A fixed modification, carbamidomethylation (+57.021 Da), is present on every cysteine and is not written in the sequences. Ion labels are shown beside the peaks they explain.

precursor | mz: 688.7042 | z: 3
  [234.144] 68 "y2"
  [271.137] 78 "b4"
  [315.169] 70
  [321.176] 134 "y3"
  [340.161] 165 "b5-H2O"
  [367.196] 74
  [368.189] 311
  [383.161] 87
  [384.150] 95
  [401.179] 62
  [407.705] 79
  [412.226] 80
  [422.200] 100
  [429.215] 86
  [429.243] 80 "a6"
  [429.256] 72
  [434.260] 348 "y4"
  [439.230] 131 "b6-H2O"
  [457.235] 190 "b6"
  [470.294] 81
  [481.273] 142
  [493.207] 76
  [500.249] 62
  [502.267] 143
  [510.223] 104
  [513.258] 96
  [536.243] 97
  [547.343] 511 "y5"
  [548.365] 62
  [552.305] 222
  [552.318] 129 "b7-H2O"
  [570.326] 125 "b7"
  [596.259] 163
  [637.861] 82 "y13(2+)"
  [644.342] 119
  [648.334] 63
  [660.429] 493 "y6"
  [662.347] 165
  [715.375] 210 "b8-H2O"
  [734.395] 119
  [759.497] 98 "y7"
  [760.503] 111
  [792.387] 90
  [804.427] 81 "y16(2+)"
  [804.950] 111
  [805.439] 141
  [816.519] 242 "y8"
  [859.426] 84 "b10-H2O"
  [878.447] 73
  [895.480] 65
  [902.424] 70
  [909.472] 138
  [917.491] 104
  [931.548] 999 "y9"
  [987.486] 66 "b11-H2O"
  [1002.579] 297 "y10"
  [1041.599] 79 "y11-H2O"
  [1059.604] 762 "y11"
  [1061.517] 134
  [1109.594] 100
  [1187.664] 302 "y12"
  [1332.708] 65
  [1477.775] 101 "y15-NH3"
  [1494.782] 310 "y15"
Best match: GAAASVLYGSQGAN(deam)GVILLSSK
Certainty: high, 99%
Other candidates: nothing close
Modifications: deamidation on N14 | Molecular formula: C90H150N24O31 | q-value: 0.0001

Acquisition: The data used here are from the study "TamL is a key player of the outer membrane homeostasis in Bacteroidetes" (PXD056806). This one is from Flavobacterium johnsoniae. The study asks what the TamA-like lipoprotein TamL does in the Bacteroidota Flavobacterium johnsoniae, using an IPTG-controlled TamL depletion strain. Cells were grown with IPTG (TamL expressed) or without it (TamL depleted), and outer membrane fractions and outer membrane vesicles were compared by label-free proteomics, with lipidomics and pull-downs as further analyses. The proteins were cleaved with trypsin. MS used: timsTOF Pro.